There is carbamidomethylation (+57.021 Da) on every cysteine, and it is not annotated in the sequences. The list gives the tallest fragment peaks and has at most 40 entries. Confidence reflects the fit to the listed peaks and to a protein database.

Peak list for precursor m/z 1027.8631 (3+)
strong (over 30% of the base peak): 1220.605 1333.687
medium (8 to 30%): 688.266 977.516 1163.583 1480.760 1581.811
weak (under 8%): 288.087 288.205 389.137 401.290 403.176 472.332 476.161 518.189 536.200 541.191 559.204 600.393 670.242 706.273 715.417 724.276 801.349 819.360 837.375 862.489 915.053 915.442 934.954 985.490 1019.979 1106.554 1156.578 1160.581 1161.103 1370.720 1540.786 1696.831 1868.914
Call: FSWIEVTFENPQVQIHASPEHVVMTR (prob. 60%); else something else (prob. 40%)
What each peak is:
b3-H2O: 403.18
y20^2: 1160.58

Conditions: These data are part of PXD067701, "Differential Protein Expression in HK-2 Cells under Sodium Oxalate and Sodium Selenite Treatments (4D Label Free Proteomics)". The sample comes from Homo sapiens. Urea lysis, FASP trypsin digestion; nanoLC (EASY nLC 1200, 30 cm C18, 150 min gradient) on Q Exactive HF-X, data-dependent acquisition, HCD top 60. The sample: strain: HK-2; material: cells; treatment: sodium oxalate. enzyme=trypsin. Ions fragmented via HCD.